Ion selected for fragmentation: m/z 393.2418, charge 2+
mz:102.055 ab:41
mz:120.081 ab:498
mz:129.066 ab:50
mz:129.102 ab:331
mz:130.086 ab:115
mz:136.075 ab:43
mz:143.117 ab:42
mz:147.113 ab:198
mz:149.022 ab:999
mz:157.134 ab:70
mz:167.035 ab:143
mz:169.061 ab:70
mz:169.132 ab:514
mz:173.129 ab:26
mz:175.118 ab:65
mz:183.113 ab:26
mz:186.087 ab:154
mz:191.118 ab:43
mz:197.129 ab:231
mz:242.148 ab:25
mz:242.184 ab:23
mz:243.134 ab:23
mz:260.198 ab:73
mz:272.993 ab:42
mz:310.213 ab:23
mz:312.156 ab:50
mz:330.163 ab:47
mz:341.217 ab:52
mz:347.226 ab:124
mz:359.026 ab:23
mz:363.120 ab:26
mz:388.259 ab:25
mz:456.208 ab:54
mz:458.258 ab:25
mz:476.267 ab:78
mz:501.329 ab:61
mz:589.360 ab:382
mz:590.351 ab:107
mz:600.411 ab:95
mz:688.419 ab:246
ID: PVIESLK
Conf.: probable, 95%
Chemical formula: C36H64N8O11; Theoretical neutral mass: 784.4695 Da; Error: -0.5 ppm; Share of listed intensity explained: 45%; Residues the ladder does not order: none
Annotation:
102.055: immonium E
129.102: y1-H2O
130.086: y1-NH3
147.113: y1
169.132: a2
197.129: b2
260.198: y2
310.213: b3
347.226: y3
458.258: y4-H2O
476.267: y4
589.360: y5
688.419: y6

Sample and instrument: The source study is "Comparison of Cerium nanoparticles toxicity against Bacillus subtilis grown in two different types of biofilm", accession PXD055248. Taxonomy: Bacillus subtilis. Conditions of this sample: strain: NCIB3610. The digestion used trypsin. What were the spectra measured on? Q Exactive.